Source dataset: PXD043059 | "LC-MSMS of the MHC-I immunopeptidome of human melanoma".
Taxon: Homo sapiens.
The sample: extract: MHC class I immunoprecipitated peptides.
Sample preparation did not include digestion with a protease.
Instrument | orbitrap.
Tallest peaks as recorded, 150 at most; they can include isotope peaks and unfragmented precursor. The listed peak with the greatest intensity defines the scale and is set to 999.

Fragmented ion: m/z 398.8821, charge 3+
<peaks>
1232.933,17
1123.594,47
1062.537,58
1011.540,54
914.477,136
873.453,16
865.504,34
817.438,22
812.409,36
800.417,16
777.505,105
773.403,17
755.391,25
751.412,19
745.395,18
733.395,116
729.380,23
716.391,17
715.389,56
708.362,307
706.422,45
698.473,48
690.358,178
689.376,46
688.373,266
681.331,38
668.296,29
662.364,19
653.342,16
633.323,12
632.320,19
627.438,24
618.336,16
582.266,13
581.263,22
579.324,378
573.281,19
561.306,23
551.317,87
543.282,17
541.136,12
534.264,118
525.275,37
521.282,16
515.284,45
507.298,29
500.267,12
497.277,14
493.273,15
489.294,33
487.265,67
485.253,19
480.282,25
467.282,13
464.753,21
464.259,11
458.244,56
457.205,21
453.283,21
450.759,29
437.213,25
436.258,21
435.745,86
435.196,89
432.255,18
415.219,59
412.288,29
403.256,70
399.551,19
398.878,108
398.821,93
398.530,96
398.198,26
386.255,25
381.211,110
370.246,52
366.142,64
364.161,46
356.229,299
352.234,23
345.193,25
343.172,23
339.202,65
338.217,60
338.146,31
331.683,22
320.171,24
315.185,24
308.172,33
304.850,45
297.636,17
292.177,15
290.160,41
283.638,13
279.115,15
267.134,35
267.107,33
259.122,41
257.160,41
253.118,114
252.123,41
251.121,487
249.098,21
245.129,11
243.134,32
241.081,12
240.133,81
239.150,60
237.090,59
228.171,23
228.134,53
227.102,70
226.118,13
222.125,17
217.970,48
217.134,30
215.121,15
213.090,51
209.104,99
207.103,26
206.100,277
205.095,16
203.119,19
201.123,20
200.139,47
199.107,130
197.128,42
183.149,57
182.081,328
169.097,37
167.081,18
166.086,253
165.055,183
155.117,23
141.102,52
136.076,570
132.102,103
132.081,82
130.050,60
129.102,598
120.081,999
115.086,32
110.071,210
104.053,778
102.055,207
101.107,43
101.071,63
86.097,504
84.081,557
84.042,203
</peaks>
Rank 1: KQVMEGRVTF
Chance of being right: 99%
Molecular formula: C52H87N15O15S | Error: +1.5 ppm | Cleavages seen: 7 of 9 | From protein: ADP-ribosylation factor-binding protein GGA2 (GGA2, Q9UJY4) | Species: Homo sapiens | Order not fixed by the main ion series: K1-Q2, G6-R7
Interpreted peaks: 84.081 [K-NH3 immonium]; 101.071 [Q immonium]; 101.107 [a1+]; 102.055 [E immonium]; 104.053 [M immonium]; 120.081 [b2-H2O++]; 166.086 [y1+]; 239.150 [b2-H2O+]; 240.133 [b2-NH3+]; 257.160 [b2+]; 267.134 [y2+]; 290.160 [y5++]; 338.217 [b3-H2O+]; 339.202 [b3-NH3+]; 343.172 [int(EGR)]; 356.229 [b3+]; 398.878 [precursor+++]; 415.219 [b7++]; 464.753 [b8++]; 487.265 [b4+]; 515.284 [b9++]; 561.306 [y5-H2O+]; 579.324 [y5+]; 690.358 [y6-H2O+]; 708.362 [y6+]; 812.409 [b7-NH3+]; 1011.540 [b9-H2O+]